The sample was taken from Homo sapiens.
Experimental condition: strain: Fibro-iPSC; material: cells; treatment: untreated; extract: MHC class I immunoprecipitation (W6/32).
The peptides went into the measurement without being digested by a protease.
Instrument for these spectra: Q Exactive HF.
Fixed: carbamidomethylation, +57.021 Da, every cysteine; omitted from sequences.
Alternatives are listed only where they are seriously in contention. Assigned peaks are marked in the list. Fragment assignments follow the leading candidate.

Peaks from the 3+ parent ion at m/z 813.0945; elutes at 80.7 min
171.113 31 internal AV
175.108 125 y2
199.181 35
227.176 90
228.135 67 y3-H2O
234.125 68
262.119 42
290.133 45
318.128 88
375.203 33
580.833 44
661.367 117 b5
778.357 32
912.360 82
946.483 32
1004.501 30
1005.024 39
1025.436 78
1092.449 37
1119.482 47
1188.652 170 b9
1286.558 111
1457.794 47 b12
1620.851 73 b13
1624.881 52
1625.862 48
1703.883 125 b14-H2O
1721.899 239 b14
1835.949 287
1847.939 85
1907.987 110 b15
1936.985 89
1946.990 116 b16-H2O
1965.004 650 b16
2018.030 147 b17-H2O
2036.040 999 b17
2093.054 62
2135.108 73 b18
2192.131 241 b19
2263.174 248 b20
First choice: YRELVKNWVPTAYTWGAVGAVG
Conf.: near certain
Molecular formula: C115H169N29O30 | Calculated mass: 2436.2590 Da | Mass error: +1.1 ppm | Intensity explained: 70% | Backbone bonds with an ion: 11 of 21 | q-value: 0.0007 | From protein: Cytochrome b-c1 complex subunit 10 (UQCR11, O14957) | Residues: 10-31 | Measured neutral mass: 2436.262 Da